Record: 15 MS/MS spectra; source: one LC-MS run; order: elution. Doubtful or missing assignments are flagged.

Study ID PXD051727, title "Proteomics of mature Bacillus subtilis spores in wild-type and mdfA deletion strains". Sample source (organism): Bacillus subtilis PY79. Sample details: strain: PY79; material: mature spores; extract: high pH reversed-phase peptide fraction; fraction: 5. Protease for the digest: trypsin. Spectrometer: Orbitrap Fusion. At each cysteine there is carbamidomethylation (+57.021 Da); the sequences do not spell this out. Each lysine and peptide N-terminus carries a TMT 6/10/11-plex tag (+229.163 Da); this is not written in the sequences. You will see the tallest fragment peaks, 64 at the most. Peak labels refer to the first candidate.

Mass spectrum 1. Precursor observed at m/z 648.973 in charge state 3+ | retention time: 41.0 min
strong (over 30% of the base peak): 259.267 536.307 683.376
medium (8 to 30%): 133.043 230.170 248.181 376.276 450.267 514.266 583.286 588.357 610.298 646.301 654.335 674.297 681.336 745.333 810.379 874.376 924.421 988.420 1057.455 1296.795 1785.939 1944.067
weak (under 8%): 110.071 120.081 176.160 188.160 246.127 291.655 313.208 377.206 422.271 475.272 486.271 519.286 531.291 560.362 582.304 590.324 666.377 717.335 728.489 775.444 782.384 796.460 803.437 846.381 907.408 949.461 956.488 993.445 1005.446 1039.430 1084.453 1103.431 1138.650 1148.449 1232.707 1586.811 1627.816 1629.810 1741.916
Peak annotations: {"y1": 376.28, "y2": 536.31, "y3": 683.38, "y4": 796.46, "y5": 956.49, "b1": 377.21, "b2": 514.27, "b3": 674.30, "b4": 745.33, "b5": 874.38, "b6": 988.42, "b7": 1148.45, "y2-NH3": 519.29, "b2-CH4SO": 450.27, "b3-CH4SO": 610.30, "b4-CH4SO": 681.34, "b5-CH4SO": 810.38, "b6-CH4SO": 924.42, "b7-CH4SO": 1084.45, "a2": 486.27, "a3": 646.30, "a4": 717.34, "a5": 846.38, "H immonium": 110.07, "F immonium": 120.08, "C(cam) immonium": 133.04, "intact tag": 230.17}
Leading candidate: M[Oxidation]HCAENCIFCK at M+1 (confidence 99%)
PTMs: oxidation on M1
Bond coverage: 10 of 10
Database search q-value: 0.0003
From protein: Protein hit (hit, O07513)

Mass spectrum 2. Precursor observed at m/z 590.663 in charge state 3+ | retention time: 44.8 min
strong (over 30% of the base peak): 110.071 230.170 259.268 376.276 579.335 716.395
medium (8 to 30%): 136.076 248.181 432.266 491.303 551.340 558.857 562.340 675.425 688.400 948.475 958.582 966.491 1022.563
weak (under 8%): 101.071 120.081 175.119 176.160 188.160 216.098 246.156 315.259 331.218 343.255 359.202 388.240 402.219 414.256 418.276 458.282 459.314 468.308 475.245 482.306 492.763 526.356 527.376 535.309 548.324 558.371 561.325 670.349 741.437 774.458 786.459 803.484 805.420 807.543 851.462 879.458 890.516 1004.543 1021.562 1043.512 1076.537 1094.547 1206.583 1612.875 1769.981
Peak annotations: {"y1": 376.28, "y2": 491.30, "y2++": 246.16, "y3": 562.34, "y4": 675.43, "y5": 803.48, "y6": 890.52, "b1": 331.22, "b2": 432.27, "b3": 579.34, "b4": 716.40, "b5": 879.46, "b6": 966.49, "b7": 1094.55, "y5-NH3": 786.46, "b2-H2O": 414.26, "b3-H2O": 561.33, "b6-H2O": 948.48, "b7-H2O": 1076.54, "a3": 551.34, "a4": 688.40, "a5": 851.46, "internal SQ": 216.10, "Q immonium": 101.07, "H immonium": 110.07, "F immonium": 120.08, "Y immonium": 136.08, "intact tag": 230.17}
Leading candidate: TTFHYSQIADK at M+1 (confidence 99%)
PTMs: only the fixed ones
Bond coverage: 10 of 10
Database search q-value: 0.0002
From protein: Uncharacterized MFS-type transporter YhcA (yhcA, P54585)

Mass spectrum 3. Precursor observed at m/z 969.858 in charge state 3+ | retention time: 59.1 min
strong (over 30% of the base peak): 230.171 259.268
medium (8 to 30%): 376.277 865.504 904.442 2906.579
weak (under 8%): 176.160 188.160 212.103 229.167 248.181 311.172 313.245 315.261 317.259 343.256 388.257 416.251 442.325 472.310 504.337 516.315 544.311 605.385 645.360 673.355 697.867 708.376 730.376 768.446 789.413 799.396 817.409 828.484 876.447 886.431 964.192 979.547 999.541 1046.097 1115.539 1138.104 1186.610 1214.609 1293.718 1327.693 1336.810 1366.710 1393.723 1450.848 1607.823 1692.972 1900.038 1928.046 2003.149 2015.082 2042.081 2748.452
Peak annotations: {"y1": 376.28, "y2": 504.34, "y3": 605.39, "y4": 768.45, "y5": 865.50, "y6": 979.55, "y7": 1336.81, "y8": 1450.85, "y10": 1692.97, "y13": 2003.15, "b1": 416.25, "b2": 544.31, "b3": 673.36, "b4": 730.38, "b5": 817.41, "b6": 904.44, "b8": 1115.54, "b9": 1214.61, "b10": 1327.69, "b13": 1928.05, "b14": 2042.08, "b5-H2O": 799.40, "b6-H2O": 886.43, "a1": 388.26, "a2": 516.32, "a3": 645.36, "a5": 789.41, "a6": 876.45, "a9": 1186.61, "a13": 1900.04, "precursor": 2906.58, "internal PNV": 311.17, "intact tag": 230.17}
Leading candidate: WQEGSSPNVLENKNPYTQK at M+1 (confidence 99%)
PTMs: only the fixed ones
Bond coverage: 17 of 18
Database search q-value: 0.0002
From protein: Benzaldehyde dehydrogenase YfmT (yfmT, O06478)

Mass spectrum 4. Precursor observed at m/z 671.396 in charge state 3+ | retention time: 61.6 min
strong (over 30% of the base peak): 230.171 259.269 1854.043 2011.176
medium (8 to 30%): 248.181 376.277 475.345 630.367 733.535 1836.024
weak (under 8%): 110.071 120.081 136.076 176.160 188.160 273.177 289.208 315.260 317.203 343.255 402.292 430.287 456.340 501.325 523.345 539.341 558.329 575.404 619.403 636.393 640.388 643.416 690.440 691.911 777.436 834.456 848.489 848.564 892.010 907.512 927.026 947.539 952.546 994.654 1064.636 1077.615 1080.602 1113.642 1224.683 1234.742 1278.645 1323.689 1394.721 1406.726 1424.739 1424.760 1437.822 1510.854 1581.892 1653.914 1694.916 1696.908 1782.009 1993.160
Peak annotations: {"y1": 376.28, "y2": 733.54, "y3": 848.56, "y5": 1064.64, "y7": 1234.74, "y9": 1510.85, "y10": 1581.89, "b1": 317.20, "b2": 430.29, "b3": 501.33, "b4": 630.37, "b5": 777.44, "b6": 834.46, "b7": 947.54, "b10": 1278.65, "a1": 289.21, "a2": 402.29, "precursor": 2011.18, "F immonium": 120.08, "intact tag": 230.17}
Leading candidate: SLAEFGLSEDKK at M+1 (confidence 99%)
PTMs: only the fixed ones
Bond coverage: 10 of 11
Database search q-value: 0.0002
From protein: UDP-N-acetylglucosamine--N-acetylmuramyl-(pentapeptide) pyrophosphoryl-undecaprenol N-acetylglucosamine transferase (murG, P37585)

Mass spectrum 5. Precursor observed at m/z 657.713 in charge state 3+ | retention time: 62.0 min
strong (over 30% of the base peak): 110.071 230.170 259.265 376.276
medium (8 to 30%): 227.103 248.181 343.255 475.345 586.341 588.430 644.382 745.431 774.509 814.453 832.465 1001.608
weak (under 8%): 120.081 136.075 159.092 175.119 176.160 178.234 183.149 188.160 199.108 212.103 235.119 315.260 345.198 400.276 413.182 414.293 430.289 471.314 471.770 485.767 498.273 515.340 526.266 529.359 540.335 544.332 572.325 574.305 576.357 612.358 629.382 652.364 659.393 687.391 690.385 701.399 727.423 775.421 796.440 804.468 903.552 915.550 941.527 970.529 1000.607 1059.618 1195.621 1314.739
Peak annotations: {"y1": 376.28, "y2": 475.35, "y3": 588.43, "y4": 774.51, "y5": 903.55, "y6": 1000.61, "b1": 343.26, "b2": 414.29, "b3": 515.34, "b4": 644.38, "b5": 745.43, "b6": 832.47, "b9": 1195.62, "b5-H2O": 727.42, "b6-H2O": 814.45, "a1": 315.26, "a6": 804.47, "internal PEW": 413.18, "internal PEWL": 526.27, "H immonium": 110.07, "W immonium": 159.09, "intact tag": 230.17, "y6 M+1": 1001.61}
Leading candidate: LATETSHPEWLVK at M+2 (confidence 99%)
PTMs: only the fixed ones
Bond coverage: 12 of 12
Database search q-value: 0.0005
From protein: Probable ribosomal RNA small subunit methyltransferase B (rsmB, P94464)

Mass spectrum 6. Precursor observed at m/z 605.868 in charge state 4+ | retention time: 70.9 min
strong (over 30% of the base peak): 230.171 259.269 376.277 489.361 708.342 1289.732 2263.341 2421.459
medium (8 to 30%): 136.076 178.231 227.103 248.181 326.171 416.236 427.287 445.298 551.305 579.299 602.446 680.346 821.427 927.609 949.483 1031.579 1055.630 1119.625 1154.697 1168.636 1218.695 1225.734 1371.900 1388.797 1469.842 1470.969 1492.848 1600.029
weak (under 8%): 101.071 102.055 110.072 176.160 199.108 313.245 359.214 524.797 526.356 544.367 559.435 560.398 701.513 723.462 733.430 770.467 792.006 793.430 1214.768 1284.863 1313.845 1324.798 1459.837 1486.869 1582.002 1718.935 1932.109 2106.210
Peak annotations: {"y1": 376.28, "y2": 489.36, "y3": 602.45, "y4": 701.51, "y6": 927.61, "y7": 1284.86, "y8": 1371.90, "y9": 1470.97, "b1": 359.21, "b2": 416.24, "b3": 579.30, "b4": 708.34, "b5": 821.43, "b6": 949.48, "b9": 1492.85, "b11": 1718.94, "y10-NH3": 1582.00, "a3": 551.31, "a4": 680.35, "a5": 793.43, "internal PEV": 326.17, "internal VSK-H2O": 526.36, "internal VSK": 544.37, "Q immonium": 101.07, "E immonium": 102.06, "Y immonium": 136.08, "intact tag": 230.17}
Leading candidate: EGYELQVSKPEVIIK at M+1 (confidence 99%)
PTMs: only the fixed ones
Bond coverage: 13 of 14
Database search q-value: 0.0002
From protein: Large ribosomal subunit assembly factor BipA (bipA, O07631)

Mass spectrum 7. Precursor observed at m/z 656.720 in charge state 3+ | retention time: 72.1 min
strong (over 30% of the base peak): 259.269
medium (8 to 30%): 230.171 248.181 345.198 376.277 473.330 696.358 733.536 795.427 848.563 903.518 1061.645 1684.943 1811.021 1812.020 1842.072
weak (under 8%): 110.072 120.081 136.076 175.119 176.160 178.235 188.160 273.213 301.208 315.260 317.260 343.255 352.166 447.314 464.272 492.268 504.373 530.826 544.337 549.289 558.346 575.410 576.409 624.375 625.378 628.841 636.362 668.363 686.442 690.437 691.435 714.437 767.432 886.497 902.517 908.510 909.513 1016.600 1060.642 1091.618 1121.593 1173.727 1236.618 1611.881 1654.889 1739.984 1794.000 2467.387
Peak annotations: {"y1": 376.28, "y2": 733.54, "y3": 848.56, "y5": 1060.64, "y5++": 530.83, "y6": 1173.73, "b1": 345.20, "b2": 492.27, "b3": 549.29, "b4": 696.36, "b5": 795.43, "b6": 908.51, "a2": 464.27, "a4": 668.36, "a5": 767.43, "internal FGF": 352.17, "F immonium": 120.08, "intact tag": 230.17}
Leading candidate: N[Deamidated]FGFVIPDDKK (confidence 99%)
PTMs: deamidation on N1
Bond coverage: 9 of 10
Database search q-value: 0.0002
From protein: Ribonuclease R (rnr, O32231)

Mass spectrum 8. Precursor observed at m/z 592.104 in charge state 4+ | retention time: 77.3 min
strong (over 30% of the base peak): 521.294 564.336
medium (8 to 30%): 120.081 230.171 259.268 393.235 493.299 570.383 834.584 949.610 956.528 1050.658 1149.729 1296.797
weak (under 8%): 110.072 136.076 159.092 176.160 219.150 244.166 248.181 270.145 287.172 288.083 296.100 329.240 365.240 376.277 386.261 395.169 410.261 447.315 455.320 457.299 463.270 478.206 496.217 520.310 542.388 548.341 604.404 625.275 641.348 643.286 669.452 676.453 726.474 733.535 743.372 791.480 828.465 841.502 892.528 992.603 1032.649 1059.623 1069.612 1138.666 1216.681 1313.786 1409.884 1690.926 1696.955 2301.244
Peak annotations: {"y1": 376.28, "y2": 733.54, "y3": 834.58, "y4": 949.61, "y5": 1050.66, "y6": 1149.73, "y7": 1296.80, "y8": 1409.88, "y11": 1696.96, "b1": 329.24, "b2": 457.30, "b3": 570.38, "b4": 669.45, "b5": 726.47, "b6": 841.50, "b7": 956.53, "b8": 1069.61, "b9": 1216.68, "y5-H2O": 1032.65, "a3": 542.39, "internal GDD": 288.08, "F immonium": 120.08, "intact tag": 230.17}
Leading candidate: VQLVGDDLFVTN[Deamidated]TKK (confidence 99%)
PTMs: deamidation on N12
Bond coverage: 14 of 14
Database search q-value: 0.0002
From protein: Enolase (eno, P37869)

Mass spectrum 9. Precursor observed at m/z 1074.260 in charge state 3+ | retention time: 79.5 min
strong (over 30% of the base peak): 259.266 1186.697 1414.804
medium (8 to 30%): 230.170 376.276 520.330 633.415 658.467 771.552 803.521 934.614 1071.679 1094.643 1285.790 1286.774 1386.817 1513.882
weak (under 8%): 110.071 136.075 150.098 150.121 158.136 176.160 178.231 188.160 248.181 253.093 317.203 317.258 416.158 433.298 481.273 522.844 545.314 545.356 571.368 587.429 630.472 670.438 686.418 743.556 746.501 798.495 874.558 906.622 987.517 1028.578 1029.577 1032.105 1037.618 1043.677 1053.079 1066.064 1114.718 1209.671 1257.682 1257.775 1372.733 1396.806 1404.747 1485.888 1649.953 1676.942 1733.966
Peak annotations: {"y1": 376.28, "y2": 433.30, "y3": 520.33, "y4": 633.42, "y5": 746.50, "y6": 803.52, "y7": 874.56, "y8": 1037.62, "y9": 1094.64, "y10": 1209.67, "y11": 1372.73, "b1": 587.43, "b2": 658.47, "b3": 771.55, "b4": 934.61, "b5": 1071.68, "b6": 1186.70, "b8": 1414.80, "b9": 1513.88, "b10": 1676.94, "b11": 1733.97, "b8-H2O": 1396.81, "a2": 630.47, "a3": 743.56, "a4": 906.62, "a5": 1043.68, "a8": 1386.82, "a9": 1485.89, "internal HD": 253.09, "internal YHD": 416.16, "H immonium": 110.07, "Y immonium": 136.08, "intact tag": 230.17}
Leading candidate: KAIYHDVEVYGIYN[Deamidated]GYAGLISGK at M+2 (confidence 90%)
PTMs: deamidation on N14
Bond coverage: 21 of 22
From protein: ATP-dependent 6-phosphofructokinase (pfkA, O34529)

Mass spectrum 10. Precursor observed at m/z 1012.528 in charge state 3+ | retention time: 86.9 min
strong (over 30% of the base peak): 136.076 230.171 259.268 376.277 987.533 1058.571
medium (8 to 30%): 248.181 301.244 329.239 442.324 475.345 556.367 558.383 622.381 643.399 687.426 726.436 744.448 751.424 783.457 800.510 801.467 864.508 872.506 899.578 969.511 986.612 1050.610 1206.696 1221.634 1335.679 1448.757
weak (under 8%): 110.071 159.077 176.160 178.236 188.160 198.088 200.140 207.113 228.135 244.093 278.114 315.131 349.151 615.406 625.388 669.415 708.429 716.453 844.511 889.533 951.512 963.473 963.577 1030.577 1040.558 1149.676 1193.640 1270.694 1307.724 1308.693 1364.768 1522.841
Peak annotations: {"y1": 376.28, "y2": 475.35, "y3": 622.38, "y4": 751.42, "y5": 864.51, "y6": 963.58, "y7": 1050.61, "y9": 1270.69, "b1": 329.24, "b2": 442.32, "b3": 556.37, "b4": 643.40, "b5": 744.45, "b6": 801.47, "b7": 872.51, "b8": 987.53, "b9": 1058.57, "b10": 1221.63, "b11": 1335.68, "b12": 1448.76, "y3-CH4SO": 558.38, "y4-CH4SO": 687.43, "y5-CH4SO": 800.51, "y6-CH4SO": 899.58, "y7-CH4SO": 986.61, "y8-CH4SO": 1149.68, "y9-CH4SO": 1206.70, "y11-CH4SO": 1364.77, "y13-CH4SO": 1522.84, "b4-H2O": 625.39, "b5-H2O": 726.44, "b6-H2O": 783.46, "b9-H2O": 1040.56, "a1": 301.24, "a4": 615.41, "a5": 716.45, "a7": 844.51, "a9": 1030.58, "a10": 1193.64, "internal TG": 159.08, "internal LN-CO": 200.14, "internal LN": 228.14, "internal GAD": 244.09, "internal YN": 278.11, "internal GADA": 315.13, "internal AYN": 349.15, "Y immonium": 136.08, "intact tag": 230.17}
Leading candidate: VLNSTGADAYNLGTGTGYSVLEM[Oxidation]VK at M+1 (confidence 99%)
PTMs: oxidation on M23
Bond coverage: 20 of 24
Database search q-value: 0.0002
From protein: UDP-glucose 4-epimerase (galE, P55180)

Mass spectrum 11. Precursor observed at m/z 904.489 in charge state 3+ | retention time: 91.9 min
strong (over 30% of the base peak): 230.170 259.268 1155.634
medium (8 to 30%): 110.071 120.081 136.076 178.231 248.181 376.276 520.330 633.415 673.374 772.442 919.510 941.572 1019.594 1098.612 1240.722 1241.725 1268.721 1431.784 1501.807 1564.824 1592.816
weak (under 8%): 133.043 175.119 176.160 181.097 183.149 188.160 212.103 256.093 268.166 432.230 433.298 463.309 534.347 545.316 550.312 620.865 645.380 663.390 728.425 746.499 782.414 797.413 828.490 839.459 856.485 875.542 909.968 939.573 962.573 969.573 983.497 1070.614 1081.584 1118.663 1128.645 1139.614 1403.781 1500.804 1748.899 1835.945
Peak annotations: {"y1": 376.28, "y2": 463.31, "y3": 520.33, "y4": 633.42, "y5": 746.50, "y6": 875.54, "y7": 962.57, "y8": 1019.59, "y9": 1118.66, "b4": 728.43, "b5": 856.49, "b6": 969.57, "b7": 1098.61, "b8": 1155.63, "b9": 1268.72, "b10": 1431.78, "b5-NH3": 839.46, "b7-NH3": 1081.58, "a5": 828.49, "a6": 941.57, "a7": 1070.61, "a9": 1240.72, "a10": 1403.78, "C(cam) immonium": 133.04, "Y immonium": 136.08, "intact tag": 230.17, "a9 M+1": 1241.73}
Leading candidate: DRLNQIEGIYCVGSEILGSK at M+2 (confidence 99%)
PTMs: only the fixed ones
Bond coverage: 16 of 19
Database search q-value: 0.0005
From protein: Arginine decarboxylase (speA, P21885)

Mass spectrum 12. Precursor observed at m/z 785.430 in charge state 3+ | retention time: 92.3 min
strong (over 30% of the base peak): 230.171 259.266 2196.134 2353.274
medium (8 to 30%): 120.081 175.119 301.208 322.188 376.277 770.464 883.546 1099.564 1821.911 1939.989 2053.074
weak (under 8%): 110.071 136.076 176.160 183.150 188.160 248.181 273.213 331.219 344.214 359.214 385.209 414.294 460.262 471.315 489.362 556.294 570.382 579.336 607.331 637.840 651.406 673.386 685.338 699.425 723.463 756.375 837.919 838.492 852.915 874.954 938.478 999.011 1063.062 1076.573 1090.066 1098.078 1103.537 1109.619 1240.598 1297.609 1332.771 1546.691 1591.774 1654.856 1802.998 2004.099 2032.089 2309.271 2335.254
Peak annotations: {"y1": 376.28, "y2": 489.36, "y4": 723.46, "y5": 838.49, "b1": 344.21, "b3": 556.29, "b4": 685.34, "b5": 756.38, "b7-H2O": 938.48, "F immonium": 120.08, "intact tag": 230.17}
Leading candidate: NPDEALSLFGNQDSFLK at M+1 (confidence 80%)

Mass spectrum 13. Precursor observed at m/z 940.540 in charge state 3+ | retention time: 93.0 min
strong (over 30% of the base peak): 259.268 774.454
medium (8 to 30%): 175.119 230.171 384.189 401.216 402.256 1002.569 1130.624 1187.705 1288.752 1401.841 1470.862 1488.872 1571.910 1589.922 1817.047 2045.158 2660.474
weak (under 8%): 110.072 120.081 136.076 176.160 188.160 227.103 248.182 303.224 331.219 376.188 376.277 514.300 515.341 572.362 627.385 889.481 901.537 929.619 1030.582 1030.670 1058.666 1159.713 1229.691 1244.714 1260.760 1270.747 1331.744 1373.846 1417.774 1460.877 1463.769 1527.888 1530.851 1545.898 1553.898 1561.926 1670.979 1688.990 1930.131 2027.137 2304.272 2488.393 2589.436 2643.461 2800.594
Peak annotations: {"y1": 175.12, "y3": 401.22, "y4": 514.30, "y5": 627.39, "y6": 774.45, "y7": 889.48, "y8": 1002.57, "y9": 1130.62, "y10": 1229.69, "y12": 1417.77, "y13": 1530.85, "y18": 2304.27, "y20": 2488.39, "b1": 331.22, "b2": 402.26, "b3": 515.34, "b4": 572.36, "b5": 929.62, "b6": 1058.67, "b7": 1187.71, "b8": 1288.75, "b9": 1401.84, "b10": 1488.87, "b11": 1589.92, "b12": 1688.99, "b13": 1817.05, "b14": 1930.13, "b15": 2045.16, "y3-NH3": 384.19, "b8-H2O": 1270.75, "b10-H2O": 1470.86, "b11-H2O": 1571.91, "b12-H2O": 1670.98, "b15-H2O": 2027.14, "a1": 303.22, "a6": 1030.67, "a7": 1159.71, "a8": 1260.76, "a9": 1373.85, "a10": 1460.88, "a11": 1561.93, "internal PE": 227.10, "internal LDF": 376.19, "F immonium": 120.08, "intact tag": 230.17}
Leading candidate: TAIGKEETLSTVQLDFLLPER at M+1 (confidence 99%)
PTMs: only the fixed ones
Bond coverage: 19 of 20
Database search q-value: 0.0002
From protein: Threonine--tRNA ligase 1 (thrS, P18255)

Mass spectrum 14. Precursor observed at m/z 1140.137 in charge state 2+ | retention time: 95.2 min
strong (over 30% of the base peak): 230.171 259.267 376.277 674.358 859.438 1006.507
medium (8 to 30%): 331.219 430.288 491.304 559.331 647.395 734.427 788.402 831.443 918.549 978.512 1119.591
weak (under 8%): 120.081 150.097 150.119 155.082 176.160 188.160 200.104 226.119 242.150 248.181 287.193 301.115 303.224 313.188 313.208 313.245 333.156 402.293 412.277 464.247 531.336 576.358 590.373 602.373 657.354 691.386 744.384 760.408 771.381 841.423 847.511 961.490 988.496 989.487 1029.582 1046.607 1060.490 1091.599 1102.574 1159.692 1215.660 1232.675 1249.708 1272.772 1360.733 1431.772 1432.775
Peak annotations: {"y1": 376.28, "y2": 491.30, "y3": 590.37, "y4": 647.40, "y5": 734.43, "y6": 847.51, "y7": 918.55, "y8": 1046.61, "y9": 1159.69, "y10": 1272.77, "b1": 331.22, "b2": 430.29, "b3": 559.33, "b4": 674.36, "b5": 788.40, "b6": 859.44, "b7": 1006.51, "b8": 1119.59, "b9": 1232.68, "b10": 1360.73, "b11": 1431.77, "y8-NH3": 1029.58, "b2-H2O": 412.28, "b5-NH3": 771.38, "b6-H2O": 841.42, "b7-H2O": 988.50, "b7-NH3": 989.49, "b8-NH3": 1102.57, "b9-NH3": 1215.66, "a1": 303.22, "a2": 402.29, "a3": 531.34, "a5": 760.41, "a6": 831.44, "a7": 978.51, "a8": 1091.60, "internal QA": 200.10, "internal LQ": 242.15, "internal DNA": 301.12, "internal LQA": 313.19, "internal NAF": 333.16, "F immonium": 120.08, "intact tag": 230.17, "b11 M+1": 1432.78}
Leading candidate: TVEDNAFLLQAISGVDK at M+1 (confidence 99%)
PTMs: only the fixed ones
Bond coverage: 16 of 16
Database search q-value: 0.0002
From protein: Glutamyl-tRNA(Gln) amidotransferase subunit A (gatA, O06491)

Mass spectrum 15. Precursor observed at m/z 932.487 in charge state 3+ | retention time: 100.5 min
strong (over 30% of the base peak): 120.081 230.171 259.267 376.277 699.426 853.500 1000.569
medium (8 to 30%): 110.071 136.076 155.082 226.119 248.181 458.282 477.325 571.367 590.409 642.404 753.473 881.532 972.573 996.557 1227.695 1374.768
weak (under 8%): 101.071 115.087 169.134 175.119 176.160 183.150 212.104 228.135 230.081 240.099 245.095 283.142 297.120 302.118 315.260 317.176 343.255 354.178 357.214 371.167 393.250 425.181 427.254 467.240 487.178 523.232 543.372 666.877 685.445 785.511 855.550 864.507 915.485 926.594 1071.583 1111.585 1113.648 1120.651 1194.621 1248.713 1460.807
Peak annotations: {"y1": 376.28, "y2": 477.33, "y3": 590.41, "y4": 753.47, "y5": 881.53, "y6": 996.56, "y7": 1111.59, "b1": 343.26, "b2": 458.28, "b3": 571.37, "b4": 642.40, "b5": 699.43, "b7": 853.50, "b8": 1000.57, "b9": 1113.65, "b10": 1227.70, "b11": 1374.77, "y5-NH3": 864.51, "y8-CH4SO": 1194.62, "a1": 315.26, "a3": 543.37, "a8": 972.57, "internal GP": 155.08, "internal GPG": 212.10, "internal AGP": 226.12, "internal IN": 228.14, "internal AGPG": 283.14, "internal NFY": 425.18, "Q immonium": 101.07, "F immonium": 120.08, "Y immonium": 136.08, "intact tag": 230.17}
Leading candidate: LDIAGPGFINFYM[Oxidation]N[Deamidated]N[Deamidated]QYLTK (confidence 95%)
PTMs: oxidation on M13, deamidation on N14 and deamidation on N15
Bond coverage: 17 of 19
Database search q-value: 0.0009
From protein: Arginine--tRNA ligase (argS, P46906)